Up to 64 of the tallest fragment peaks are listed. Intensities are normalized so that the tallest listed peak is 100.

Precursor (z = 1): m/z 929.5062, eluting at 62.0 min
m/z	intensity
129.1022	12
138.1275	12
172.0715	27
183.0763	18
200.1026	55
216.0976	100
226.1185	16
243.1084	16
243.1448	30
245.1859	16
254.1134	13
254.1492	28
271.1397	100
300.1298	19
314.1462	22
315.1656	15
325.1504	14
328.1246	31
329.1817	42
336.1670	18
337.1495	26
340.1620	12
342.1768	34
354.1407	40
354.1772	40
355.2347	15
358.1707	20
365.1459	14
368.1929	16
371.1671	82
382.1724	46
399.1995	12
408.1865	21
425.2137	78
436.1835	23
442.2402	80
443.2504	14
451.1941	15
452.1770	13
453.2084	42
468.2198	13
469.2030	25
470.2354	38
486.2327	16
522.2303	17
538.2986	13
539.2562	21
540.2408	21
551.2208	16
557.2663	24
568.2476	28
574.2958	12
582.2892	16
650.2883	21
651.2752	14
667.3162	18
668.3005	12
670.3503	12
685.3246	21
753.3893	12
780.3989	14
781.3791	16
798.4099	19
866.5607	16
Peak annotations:
b2: 200.10
y2: 245.19
internal NGV: 271.14
internal QNG: 300.13
b3: 314.15
internal VSQ: 315.17
internal SQL: 329.18
b4-NH3: 354.14
y3-H2O: 355.23
internal NGVS: 358.17
b4: 371.17
internal QNGV: 399.20
a5: 442.24
y4-NH3: 443.25
b5-NH3: 453.21
b5: 470.24
b6-H2O: 539.26
b6-NH3: 540.24
b6: 557.27
b7-H2O: 667.32
b7-NH3: 668.30
b7: 685.32
b8-H2O: 780.40
b8-NH3: 781.38
b8: 798.41
Rank 1: AQNGVSQLI
Confidence: high
PTMs: none
Molecular formula: C39H68N12O14
Calculated mass: 928.4978 Da
Precursor mass error: +1.2 ppm
Intensity explained: 46%
Backbone bonds with an ion: 7 of 8
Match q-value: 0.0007
Observed mass: 928.499 Da
Order not fixed by the main ion series: A1-Q2

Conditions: The biological source of the sample is Homo sapiens. Sample details: extract: HLA-I bound peptides (immunoprecipitation). Take into account that no protease digestion was applied to these peptides. Instrument = Orbitrap Fusion Lumos; fragmentation = HCD.